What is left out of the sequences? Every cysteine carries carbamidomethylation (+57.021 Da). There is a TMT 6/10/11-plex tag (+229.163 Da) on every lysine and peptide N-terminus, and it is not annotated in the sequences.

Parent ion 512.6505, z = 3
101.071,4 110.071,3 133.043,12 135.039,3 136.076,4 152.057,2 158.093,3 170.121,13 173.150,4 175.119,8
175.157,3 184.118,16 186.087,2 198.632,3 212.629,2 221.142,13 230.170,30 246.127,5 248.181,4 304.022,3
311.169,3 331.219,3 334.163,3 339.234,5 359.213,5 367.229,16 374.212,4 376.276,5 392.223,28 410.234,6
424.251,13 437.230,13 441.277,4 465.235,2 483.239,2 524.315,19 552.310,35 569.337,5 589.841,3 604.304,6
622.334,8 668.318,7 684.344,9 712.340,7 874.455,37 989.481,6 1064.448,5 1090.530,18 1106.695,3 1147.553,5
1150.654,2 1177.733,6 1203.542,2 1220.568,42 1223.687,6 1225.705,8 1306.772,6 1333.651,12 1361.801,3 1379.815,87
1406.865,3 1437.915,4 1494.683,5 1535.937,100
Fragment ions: 376.28 y1+ +K; 1106.70 y7+; 1177.73 y8+ +A; 359.21 b1+ +E; 331.22 a1+; 1535.94 precursor+; 230.17 cleaved tag
Top hit: EASSGAAKK
How sure: probable, 90%
Modifications: only the fixed ones | Molecular formula: C58[13C]12H121N14[15N]3O20 | Mass error: +0.6 ppm | Explained intensity: 21% | Cleavages seen: 3 of 8 | Taxon: Homo sapiens | Measured neutral mass: 1534.930 Da

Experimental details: Sample origin: Homo sapiens. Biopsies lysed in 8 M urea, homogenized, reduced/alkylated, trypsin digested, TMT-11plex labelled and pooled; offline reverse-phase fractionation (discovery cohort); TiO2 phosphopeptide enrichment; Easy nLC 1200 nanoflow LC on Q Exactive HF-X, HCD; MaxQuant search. Conditions of this sample: material: esophageal biopsy; multiplexed: Barrett's esophagus, paired adjacent normal and non-Barrett's control biopsies. Enzyme used for proteolysis: trypsin. MS used: Q Exactive HF-X. Charge deconvolution was applied to those fragments whose charge was readable.